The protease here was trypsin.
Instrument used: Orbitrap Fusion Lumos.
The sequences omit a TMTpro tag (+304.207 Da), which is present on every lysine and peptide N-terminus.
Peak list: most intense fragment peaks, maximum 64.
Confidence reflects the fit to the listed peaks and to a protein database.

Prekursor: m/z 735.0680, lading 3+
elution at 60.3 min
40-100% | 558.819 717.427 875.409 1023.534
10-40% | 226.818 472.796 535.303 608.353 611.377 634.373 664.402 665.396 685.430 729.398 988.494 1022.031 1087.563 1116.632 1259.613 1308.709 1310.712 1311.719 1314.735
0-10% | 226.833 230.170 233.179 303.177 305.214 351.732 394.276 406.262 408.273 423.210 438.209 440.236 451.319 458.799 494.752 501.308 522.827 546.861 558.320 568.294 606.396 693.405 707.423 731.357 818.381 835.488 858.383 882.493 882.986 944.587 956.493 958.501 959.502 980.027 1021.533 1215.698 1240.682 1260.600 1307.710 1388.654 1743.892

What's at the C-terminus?
The residue is arginine (R).

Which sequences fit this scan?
{"RVAALEGDVLGSYQHGAR": "99%"}

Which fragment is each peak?
303.177 (y3); 305.214 (cleaved tag); 351.732 (b4++); 408.273 (b5++); 423.210 (y4-NH3); 438.209 (y8++); 440.236 (y4); 472.796 (b6++); 494.752 (y9++); 501.308 (b7++); 558.819 (b8++); 568.294 (y5); 608.353 (b9++); 685.430 (b4-NH3); 693.405 (b11++); 729.398 (prec-NH3+++); 731.357 (y6); 818.381 (y7); 858.383 (y8-NH3); 875.409 (y8); 944.587 (b6); 988.494 (y9); 1087.563 (y10); 1116.632 (b8); 1215.698 (b9); 1259.613 (y12); 1388.654 (y13)

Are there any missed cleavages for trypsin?
Missed cleavage count: 1; located after R1.

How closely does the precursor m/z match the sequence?
Taking 735.0683 as the calculated m/z, the error equals -0.4 ppm.

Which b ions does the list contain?
b4, b5, b6, b7, b8, b9 and b11.

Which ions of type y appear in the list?
y3, y4, y5, y6, y7, y8, y9, y10, y12 and y13.